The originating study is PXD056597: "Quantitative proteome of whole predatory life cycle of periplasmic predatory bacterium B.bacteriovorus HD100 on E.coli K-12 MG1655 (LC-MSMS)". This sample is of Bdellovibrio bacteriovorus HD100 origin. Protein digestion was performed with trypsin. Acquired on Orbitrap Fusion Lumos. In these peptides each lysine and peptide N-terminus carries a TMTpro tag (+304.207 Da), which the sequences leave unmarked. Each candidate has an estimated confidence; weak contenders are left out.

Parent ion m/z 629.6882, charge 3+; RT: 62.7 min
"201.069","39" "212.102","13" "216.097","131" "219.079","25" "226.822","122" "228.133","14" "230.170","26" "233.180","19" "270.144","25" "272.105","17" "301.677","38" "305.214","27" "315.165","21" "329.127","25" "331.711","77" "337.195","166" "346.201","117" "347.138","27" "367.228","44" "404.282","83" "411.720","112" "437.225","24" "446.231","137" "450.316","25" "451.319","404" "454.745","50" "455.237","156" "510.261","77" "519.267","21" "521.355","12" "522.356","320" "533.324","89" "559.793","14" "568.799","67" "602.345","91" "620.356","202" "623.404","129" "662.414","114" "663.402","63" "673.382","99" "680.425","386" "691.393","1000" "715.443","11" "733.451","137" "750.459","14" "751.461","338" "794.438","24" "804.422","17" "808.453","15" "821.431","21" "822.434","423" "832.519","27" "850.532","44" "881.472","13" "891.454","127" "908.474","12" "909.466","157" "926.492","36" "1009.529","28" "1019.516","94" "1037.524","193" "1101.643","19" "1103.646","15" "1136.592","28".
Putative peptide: VESAMSQVAGTAK
Confidence: 99%
Could also be: none found
PTMs: only the fixed ones
Chemical formula: C68[13C]14H141N17[15N]4O26S
Theoretical neutral mass: 1886.0428 Da
Error: -0.0 ppm
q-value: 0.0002
Protein match: Large ribosomal subunit protein uL11 (rplK, P62432)
Position in protein: 121-133
Protein's organism: Bdellovibrio bacteriovorus
Neutral mass: 1886.043 Da
Stretches of unproven order: none
Assignments: 451.319: y1, 522.356: y2, 623.404: y3, 680.425: y4, 751.461: y5, 850.532: y6, 404.282: b1, 533.324: b2, 620.356: b3, 691.393: b4, 822.434: b5, 909.466: b6, 1037.524: b7, 1136.592: b8, 662.414: y4-H2O, 663.402: y4-NH3, 331.711: y4-H2O²⁺, 733.451: y5-H2O, 367.228: y5-H2O²⁺, 832.519: y6-H2O, 602.345: b3-H2O, 673.382: b4-H2O, 804.422: b5-H2O, 891.454: b6-H2O, 1019.516: b7-H2O, 794.438: a5, 881.472: a6, 1009.529: a7, 201.069: internal MS-H2O, 216.097: internal SQ, 219.079: internal MS, 228.133: internal QV, 315.165: internal SQV, 329.127: internal MSQ-H2O, 347.138: internal MSQ, 305.214: intact tag